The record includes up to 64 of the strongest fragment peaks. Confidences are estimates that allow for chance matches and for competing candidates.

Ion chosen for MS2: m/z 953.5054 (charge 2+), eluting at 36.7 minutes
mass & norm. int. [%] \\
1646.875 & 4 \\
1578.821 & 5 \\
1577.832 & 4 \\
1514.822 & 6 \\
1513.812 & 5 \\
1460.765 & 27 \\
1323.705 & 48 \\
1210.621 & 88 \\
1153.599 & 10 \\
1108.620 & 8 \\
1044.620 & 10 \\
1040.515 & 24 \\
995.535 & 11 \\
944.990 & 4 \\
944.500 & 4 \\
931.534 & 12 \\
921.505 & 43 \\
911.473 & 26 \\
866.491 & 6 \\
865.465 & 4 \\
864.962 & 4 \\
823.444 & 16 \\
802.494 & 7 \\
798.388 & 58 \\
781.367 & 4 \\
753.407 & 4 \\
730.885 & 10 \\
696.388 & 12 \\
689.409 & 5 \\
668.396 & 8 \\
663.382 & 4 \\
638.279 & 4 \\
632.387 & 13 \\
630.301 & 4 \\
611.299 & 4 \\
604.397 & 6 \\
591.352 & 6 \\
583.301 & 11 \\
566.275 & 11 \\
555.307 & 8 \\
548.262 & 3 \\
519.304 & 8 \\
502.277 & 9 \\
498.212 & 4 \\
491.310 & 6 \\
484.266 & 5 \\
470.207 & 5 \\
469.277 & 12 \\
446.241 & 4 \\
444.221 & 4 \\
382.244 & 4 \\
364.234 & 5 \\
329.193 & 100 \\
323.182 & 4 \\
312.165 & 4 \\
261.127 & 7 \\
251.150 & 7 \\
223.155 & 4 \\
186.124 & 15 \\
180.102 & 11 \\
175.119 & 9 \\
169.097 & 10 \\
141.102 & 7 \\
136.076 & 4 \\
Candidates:
#1 LM[Oxidation]K[Carbamidomethyl]HLGLEIPAWDGPR (90%)
Modifications: oxidation on M2 and carbamidomethylation on K3 | Chemical formula: C86H136N24O23S | Calculated mass: 1904.9931 Da | Intensity explained: 84% | Cleavages seen: 12 of 15 | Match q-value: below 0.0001 | Protein: NAD-dependent protein deacylase sirtuin-6 (SIRT6, Q8N6T7) | Position in protein: 265-280 | Taxon: Homo sapiens | Residues whose order the peaks leave open: L1-M2, P10-A11, G14-P15
Interpreted peaks: PA-CO internal at 141.102; PA internal at 169.097; y1 at 175.119; HL-CO internal at 223.155; HL internal at 251.150; b2 at 261.127; y3-NH3 at 312.165; K[Carbamidomethyl]H internal at 323.182; y3 at 329.193; b3-CH4SO at 382.244; y4 at 444.221; b3 at 446.241; b4-CH4SO at 519.304; a4 at 555.307; b4-NH3 at 566.275; b4 at 583.301; y5 at 630.301; b5-CH4SO at 632.387; b6-CH4SO at 689.409; b5 at 696.388; y13²⁺ at 730.885; b6 at 753.407; y7-NH3 at 781.367; y7 at 798.388; b7-CH4SO at 802.494; y14²⁺ at 823.444; b7 at 866.491; y8 at 911.473; precursor-CH4SO²⁺ at 921.505; b8-CH4SO at 931.534; precursor-H2O²⁺ at 944.500; precursor-NH3²⁺ at 944.990; b8 at 995.535; y9 at 1040.515; b9-CH4SO at 1044.620; b9 at 1108.620; y10 at 1153.599; y11 at 1210.621; y12 at 1323.705; y13 at 1460.765; b13-CH4SO at 1513.812; b13-CH4SO 13C at 1514.822

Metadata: Biological source: Homo sapiens. Sample conditions: strain: HEK293T; material: cells; treatment: paclitaxel (mitotic arrest); time: mitosis; medium: DMEM with 10% fetal bovine serum; extract: anti-FLAG immunoprecipitation, in-gel digest. The proteins were cleaved with trypsin. MS2 spectra: HCD, acquired on Q Exactive HF.